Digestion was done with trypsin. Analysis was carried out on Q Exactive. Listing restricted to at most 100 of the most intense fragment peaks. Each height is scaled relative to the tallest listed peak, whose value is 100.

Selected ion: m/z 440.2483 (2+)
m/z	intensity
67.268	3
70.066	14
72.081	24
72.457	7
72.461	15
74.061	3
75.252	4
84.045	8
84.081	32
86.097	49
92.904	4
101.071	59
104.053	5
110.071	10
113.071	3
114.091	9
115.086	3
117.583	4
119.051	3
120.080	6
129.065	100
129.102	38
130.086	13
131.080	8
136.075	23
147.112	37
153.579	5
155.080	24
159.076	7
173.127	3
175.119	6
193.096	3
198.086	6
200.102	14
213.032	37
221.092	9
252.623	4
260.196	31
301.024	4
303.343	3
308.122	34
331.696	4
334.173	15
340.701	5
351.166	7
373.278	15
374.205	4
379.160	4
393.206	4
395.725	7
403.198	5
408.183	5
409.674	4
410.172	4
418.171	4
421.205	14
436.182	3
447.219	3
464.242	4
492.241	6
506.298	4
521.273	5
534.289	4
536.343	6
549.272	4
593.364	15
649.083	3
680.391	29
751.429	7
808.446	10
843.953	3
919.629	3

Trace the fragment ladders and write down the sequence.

Charge 2+ and m/z 440.2483 put the neutral mass of the precursor at 878.482 Da.

Stepping through the y ions from the C-terminus, beginning from water plus a proton (19.018):
y1 147.112: +128.094 = K
y2 260.196: +113.084 = L/I
y3 373.278: +113.082 = L/I
y4 536.343: +163.065 = Y
y5 593.364: +57.021 = G
y6 680.391: +87.027 = S
y7 751.429: +71.038 = A
y8 808.446: +57.017 = G
Interval from the last y ion to the full peptide (MH+): 71.04 = A

b ions: N-terminus first, starting mass one proton (1.007):
b(n) 129.065: +128.058 = possibly Q, or A + G
b(n) 200.102: +71.037 = A

The spectrum matches AGASGYLLK, whose calculated mass is 878.486 Da. Note that the steps do not separate L from I.

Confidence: secure
Peak labels: 84.081 = imm(K-17); 86.097 = imm(L/I); 101.071 = a2; 129.065 = b2; 129.102 = y1-18; 130.086 = y1-17; 131.080 = int AS-28; 136.075 = imm(Y); 147.112 = y1; 159.076 = int AS; 193.096 = int GY-28; 200.102 = b3; 221.092 = int GY; 260.196 = y2; 308.122 = int SGY; 331.696 = y6-18^2; 334.173 = int GYL; 340.701 = y6^2; 373.278 = y3; 379.160 = int ASGY; 395.725 = y8-18^2; 421.205 = int SGYL; 536.343 = y4; 593.364 = y5; 680.391 = y6; 751.429 = y7; 808.446 = y8